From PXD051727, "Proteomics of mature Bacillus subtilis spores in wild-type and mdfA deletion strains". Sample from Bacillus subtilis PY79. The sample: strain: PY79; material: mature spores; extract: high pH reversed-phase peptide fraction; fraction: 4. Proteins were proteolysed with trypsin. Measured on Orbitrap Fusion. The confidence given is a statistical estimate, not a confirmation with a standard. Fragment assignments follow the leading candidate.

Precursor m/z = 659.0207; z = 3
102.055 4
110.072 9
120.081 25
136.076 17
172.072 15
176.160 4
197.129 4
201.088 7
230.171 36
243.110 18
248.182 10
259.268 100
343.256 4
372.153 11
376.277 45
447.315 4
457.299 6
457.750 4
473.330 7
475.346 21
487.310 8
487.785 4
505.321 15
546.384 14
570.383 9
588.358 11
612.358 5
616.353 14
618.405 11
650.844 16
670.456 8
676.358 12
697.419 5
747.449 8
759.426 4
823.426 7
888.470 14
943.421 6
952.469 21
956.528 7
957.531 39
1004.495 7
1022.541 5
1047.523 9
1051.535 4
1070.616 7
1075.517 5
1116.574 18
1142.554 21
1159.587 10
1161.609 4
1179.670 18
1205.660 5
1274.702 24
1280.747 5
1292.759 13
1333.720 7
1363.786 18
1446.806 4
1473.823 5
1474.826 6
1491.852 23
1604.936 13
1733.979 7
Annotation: 376.28 y_1, 230.17 cleaved tag, 120.08 imm F, 952.47 b_6, 136.08 imm Y, 505.32 y_2, 888.47 b_6-CH4SO, 676.36 b_4, 618.41 y_3, 747.45 y_4, 487.31 y_2-H2O, 823.43 b_5, 612.36 b_4-CH4SO, 102.06 imm E, 1051.54 b_7-CH4SO, 759.43 b_5-CH4SO
Peptide call: (tmt)-M(ox)GIEFEYLELEK(tmt)
Posterior probability: 99%
Chemical formula: C85[13C]8H145N15[15N]2O27S; Monoisotopic mass: 1974.0426 Da; Precursor mass error: -1.2 ppm; Share of listed intensity explained: 29%; Backbone bonds with an ion: 7 of 11; Species: Bacillus subtilis; Observed mass: 1974.040 Da; Order not fixed by the main ion series: M1-E4, Y7-L8